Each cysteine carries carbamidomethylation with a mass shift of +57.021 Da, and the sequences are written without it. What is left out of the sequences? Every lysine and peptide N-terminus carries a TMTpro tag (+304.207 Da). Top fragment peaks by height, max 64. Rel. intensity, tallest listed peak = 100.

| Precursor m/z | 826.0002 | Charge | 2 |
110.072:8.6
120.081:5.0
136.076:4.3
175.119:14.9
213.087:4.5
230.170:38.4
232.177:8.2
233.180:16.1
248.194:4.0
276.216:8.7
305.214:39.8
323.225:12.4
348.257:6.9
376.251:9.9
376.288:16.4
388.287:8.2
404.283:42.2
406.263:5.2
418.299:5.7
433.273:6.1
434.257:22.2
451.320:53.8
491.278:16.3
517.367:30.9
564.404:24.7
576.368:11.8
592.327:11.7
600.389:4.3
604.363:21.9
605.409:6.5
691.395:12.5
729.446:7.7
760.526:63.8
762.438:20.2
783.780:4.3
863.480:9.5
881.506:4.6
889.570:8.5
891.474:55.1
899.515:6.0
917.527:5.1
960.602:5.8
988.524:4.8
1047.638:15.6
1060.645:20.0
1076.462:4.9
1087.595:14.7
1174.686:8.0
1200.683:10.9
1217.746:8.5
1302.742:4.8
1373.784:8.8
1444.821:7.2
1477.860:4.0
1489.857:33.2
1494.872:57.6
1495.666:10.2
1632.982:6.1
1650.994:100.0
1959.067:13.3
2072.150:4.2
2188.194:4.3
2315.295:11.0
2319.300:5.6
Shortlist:
* EGISAEPVLK 99%
Molecular formula: C62[13C]14H129N13[15N]4O22; Calculated mass: 1649.9849 Da; Precursor error: +0.6 ppm; Share of listed intensity explained: 51%; Protein's organism: Python bivittatus; Neutral mass: 1649.986 Da
What each peak is:
  1650.99 prec
  760.53 y4
  891.47 b6
  451.32 y1
  305.21 tag ion
  564.40 y2
  434.26 b1
  604.36 b3
  762.44 b5
  491.28 b2
  1047.64 y7
  1087.60 b8
  691.40 b4
  576.37 a3
  1200.68 b9
  863.48 a6
  889.57 y5
  1217.75 y9
  960.60 y6
  406.26 a1
  988.52 b7

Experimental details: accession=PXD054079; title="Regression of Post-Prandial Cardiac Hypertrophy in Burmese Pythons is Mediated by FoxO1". The sample derives from Python bivittatus. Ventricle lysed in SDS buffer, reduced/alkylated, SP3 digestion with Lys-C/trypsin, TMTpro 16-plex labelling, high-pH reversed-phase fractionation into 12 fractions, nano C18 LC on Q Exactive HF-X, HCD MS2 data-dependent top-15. Conditions of this sample: material: heart ventricle tissue; mixed: pooled feeding timepoints (TMT multiplex). Protein cleavage by trypsin. Analysis was carried out on Q Exactive HF-X. Note that fragments of known charge are reported as if singly charged.